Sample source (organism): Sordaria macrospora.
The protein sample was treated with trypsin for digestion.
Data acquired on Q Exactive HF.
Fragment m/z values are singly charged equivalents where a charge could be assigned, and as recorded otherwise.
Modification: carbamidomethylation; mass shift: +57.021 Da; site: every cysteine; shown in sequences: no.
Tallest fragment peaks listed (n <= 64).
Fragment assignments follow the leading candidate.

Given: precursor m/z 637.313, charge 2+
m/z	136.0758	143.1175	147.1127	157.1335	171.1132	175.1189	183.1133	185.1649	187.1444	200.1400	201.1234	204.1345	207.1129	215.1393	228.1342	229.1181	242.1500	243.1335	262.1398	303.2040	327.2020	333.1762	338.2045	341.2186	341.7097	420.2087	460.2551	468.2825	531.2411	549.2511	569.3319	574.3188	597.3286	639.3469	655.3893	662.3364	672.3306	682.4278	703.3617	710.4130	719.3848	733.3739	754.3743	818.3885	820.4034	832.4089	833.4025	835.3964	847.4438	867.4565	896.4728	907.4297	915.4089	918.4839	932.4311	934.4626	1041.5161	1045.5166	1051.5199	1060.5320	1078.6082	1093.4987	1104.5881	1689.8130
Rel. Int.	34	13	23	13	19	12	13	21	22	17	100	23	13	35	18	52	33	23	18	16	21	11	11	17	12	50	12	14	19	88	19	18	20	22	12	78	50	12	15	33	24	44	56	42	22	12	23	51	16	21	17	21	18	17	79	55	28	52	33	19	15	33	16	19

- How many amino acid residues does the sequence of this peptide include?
  It contains 12 residues.

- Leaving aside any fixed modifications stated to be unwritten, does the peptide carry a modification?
  No, none.

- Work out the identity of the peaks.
  147.1127 = y1 | 204.1345 = y2 | 303.2040 = y3 | 574.3188 = y6 | 703.3617 = y7 | 818.3885 = y8 | 932.4311 = y9 | 1045.5166 = y10 | 229.1181 = b2 | 915.4089 = y9-NH3 | 201.1234 = a2 | 341.2186 = int IIN

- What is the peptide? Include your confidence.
  DIINDEGDVVGK, probability 90%

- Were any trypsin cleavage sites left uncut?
  There are none.